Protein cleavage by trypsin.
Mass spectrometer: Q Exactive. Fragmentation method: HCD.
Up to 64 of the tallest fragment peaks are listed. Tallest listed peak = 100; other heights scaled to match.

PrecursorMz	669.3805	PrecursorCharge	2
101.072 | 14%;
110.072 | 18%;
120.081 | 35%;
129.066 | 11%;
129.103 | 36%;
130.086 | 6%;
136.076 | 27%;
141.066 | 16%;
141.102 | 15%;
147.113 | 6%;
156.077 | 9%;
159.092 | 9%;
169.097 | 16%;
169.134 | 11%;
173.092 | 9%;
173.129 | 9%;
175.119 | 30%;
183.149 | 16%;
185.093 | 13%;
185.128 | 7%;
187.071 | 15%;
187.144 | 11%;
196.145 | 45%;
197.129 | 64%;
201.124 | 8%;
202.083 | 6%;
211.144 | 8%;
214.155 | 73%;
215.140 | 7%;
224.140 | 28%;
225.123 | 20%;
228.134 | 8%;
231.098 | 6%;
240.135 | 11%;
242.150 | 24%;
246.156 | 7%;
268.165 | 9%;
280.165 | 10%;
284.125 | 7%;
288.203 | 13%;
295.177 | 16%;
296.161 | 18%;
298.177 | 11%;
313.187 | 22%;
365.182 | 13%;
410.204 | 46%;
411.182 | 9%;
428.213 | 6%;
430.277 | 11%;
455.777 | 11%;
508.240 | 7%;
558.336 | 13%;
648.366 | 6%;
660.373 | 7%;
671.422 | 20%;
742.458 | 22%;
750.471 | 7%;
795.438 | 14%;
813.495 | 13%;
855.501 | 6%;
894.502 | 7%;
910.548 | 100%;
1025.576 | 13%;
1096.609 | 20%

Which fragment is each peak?
y9: 910.548
a2: 214.155
b4-H2O: 410.204
y1: 175.119
b2-H2O: 224.140
b2: 242.150
y7: 742.458
b3: 313.187
b2-NH3: 225.123
y11: 1096.609
y6: 671.422
b3-NH3: 296.161
int PA: 169.097
b3-H2O: 295.177
int PA-CO: 141.102
int AD: 187.071
a1: 101.072
y5: 558.336
y10: 1025.576
y8: 813.495
y9^2+: 455.777
y4: 430.277
int PAA: 240.135
precursor-H2O^2+: 660.373
int ADP: 284.125
y2: 246.156
b5-NH3: 508.240
int LA: 185.128
b4: 428.213

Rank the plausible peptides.
QLADPAALQALAR (confidence 99%)